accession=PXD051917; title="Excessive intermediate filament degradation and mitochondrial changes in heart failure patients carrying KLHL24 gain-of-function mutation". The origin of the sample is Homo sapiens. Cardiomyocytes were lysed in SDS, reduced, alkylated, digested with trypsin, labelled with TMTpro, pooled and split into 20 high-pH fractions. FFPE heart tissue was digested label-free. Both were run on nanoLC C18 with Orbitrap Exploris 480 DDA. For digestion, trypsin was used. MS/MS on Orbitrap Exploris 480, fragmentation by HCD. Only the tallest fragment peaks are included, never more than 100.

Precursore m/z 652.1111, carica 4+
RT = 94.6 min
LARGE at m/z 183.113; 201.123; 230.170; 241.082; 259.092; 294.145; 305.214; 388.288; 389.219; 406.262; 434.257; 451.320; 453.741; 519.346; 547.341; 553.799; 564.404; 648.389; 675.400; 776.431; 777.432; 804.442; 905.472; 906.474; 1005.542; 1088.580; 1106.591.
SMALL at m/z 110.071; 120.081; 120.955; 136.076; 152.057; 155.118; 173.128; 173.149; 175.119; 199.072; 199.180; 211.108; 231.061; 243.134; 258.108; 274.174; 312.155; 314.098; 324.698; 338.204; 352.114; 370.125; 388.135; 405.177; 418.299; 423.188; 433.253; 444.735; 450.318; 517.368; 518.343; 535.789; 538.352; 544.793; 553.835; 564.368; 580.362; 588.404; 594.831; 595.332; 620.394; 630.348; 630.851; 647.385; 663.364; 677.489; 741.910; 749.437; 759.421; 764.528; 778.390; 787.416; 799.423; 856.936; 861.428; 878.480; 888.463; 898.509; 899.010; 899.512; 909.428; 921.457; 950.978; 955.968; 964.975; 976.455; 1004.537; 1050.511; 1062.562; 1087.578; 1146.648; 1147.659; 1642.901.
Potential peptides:
* [+304.2071]-ELQEMDK[+304.2071]DDESLIK[+304.2071] (prob. 99%)
Molecular formula: C94[13C]21H192N20[15N]6O38S; Calculated monoisotopic mass: 2604.4138 Da; Mass error: +0.6 ppm; Intensity explained: 33%; Backbone bonds with an ion: 12 of 13; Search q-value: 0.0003; Protein's organism: Homo sapiens
Annotated peaks: 451.320: y1; 564.404: y2; 434.257: b1; 519.346: a2; 547.341: b2; 804.442: b4; 675.400: b3; 553.799: y7-NH3 2+; 305.214: cleaved tag; 406.262: a1; 1106.591: y7-NH3; 955.968: b11-H2O 2+; 778.390: int(DK[+304.2071]DD); 663.364: int(DK[+304.2071]D); 856.936: b9 2+; 964.975: b11 2+; 799.423: b8 2+; 921.457: b10 2+; 677.489: y3; 741.910: b7 2+; 1050.511: b6; 787.416: b4-NH3